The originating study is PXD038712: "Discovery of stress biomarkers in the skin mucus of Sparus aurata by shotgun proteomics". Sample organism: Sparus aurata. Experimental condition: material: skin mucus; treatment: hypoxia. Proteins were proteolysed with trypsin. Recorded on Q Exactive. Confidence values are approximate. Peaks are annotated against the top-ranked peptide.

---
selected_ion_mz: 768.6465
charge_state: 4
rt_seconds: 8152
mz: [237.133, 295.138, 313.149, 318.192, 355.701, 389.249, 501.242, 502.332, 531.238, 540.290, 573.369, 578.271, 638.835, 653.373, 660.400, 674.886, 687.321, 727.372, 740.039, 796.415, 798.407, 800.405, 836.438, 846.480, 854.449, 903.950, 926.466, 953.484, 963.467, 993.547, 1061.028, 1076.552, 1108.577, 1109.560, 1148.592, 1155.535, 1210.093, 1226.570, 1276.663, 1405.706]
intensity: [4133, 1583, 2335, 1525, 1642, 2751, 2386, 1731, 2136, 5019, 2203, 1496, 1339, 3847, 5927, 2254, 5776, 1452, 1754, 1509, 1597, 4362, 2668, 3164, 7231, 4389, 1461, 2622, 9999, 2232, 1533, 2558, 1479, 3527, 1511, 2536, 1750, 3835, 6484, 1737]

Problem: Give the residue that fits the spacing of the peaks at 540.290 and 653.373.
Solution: The two peaks differ by 113.083; this matches leucine or isoleucine (L/I), residue mass 113.084.

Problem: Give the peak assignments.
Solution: {"y4": 389.249, "y5 +L": 502.332, "y6 +A": 573.369, "y7 +S": 660.400, "y8 +W": 846.480, "y9 +F": 993.547, "y10 +D": 1108.577, "y12 +PA": 1276.663, "y12²⁺": 638.835, "y13 +E": 1405.706, "y17²⁺": 903.950, "y18²⁺ +V": 953.484, "y20²⁺ +SQ": 1061.028, "y21²⁺ +P": 1109.560, "y21³⁺": 740.039, "y24²⁺ +GGS": 1210.093, "b2 +HV": 237.133, "b5 +VGF": 540.290, "b6 +L": 653.373, "b7²⁺ +G": 355.701, "b9 +GS": 854.449, "b3-H2O": 318.192, "b9-H2O": 836.438, "internal-PSQ-H2O": 295.138, "internal-PSQ": 313.149}

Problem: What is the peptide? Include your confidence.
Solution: HVVGFLGGSPSQVSEGKEPADFWSALGGKK
ID confidence: 99%

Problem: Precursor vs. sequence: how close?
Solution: The m/z calculates to 768.6451, so the error is +1.8 ppm.